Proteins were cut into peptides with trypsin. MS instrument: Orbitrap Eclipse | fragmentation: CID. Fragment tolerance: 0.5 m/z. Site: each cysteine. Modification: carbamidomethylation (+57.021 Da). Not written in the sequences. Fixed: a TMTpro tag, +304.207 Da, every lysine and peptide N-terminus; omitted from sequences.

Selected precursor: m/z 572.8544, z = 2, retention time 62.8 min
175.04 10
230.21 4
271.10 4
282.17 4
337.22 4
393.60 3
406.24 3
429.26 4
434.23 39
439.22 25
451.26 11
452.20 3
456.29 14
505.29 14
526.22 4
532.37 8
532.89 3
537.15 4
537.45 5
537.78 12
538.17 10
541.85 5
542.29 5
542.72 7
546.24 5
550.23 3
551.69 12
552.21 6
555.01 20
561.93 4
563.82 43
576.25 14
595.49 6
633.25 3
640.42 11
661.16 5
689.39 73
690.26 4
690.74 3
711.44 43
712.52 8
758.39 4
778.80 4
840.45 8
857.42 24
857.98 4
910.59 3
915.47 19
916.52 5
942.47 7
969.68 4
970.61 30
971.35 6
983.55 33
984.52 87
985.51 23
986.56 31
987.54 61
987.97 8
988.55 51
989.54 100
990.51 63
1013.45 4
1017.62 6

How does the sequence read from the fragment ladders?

The precursor ion at m/z 572.8544 carries charge 2+, so its neutral mass is 1143.694 Da.

y series, C-terminal end first, starting from the mass of water plus a proton (19.018):
y1 175.04: +156.02 = R
y? 456.29: +281.25 = a gap, not read here
y? 640.42: +184.13 = a gap that could be A + L/I, or P + S
y? 711.44: +71.02 = A
Between the last y ion and the whole peptide (MH+): 433.26 = E with the terminal +304.21

b ions: N-terminus first, starting mass one proton (1.007):
b1 434.23: +433.22 = E with the terminal +304.21
b2 505.29: +71.06 = A
b3 576.25: +70.96 = A
b4 689.39: +113.14 = L/I
b6 857.42: +168.03 = a gap that could be A + P
b7 970.61: +113.19 = L/I
From the last b ion to the whole peptide (MH+ - H2O): 156.08 = R

Partial sequence: EAAL[gap 168.03]LR. Read L as L or I.

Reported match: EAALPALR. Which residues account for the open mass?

168.03 = PA (calculated 168.090)
Calculated mass 1143.694 Da; observed 1143.694 Da.

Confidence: 99%
Identified fragments:
y1	175.04
y2-NH3	271.10
a1	406.24
b1	434.23
y4-NH3	439.22
y4	456.29
b2	505.29
prec-H2O^2+	563.82
b3	576.25
y6	640.42
b4	689.39
b4 13C	690.26
y7	711.44
y7 13C	712.52
b6	857.42
b7	970.61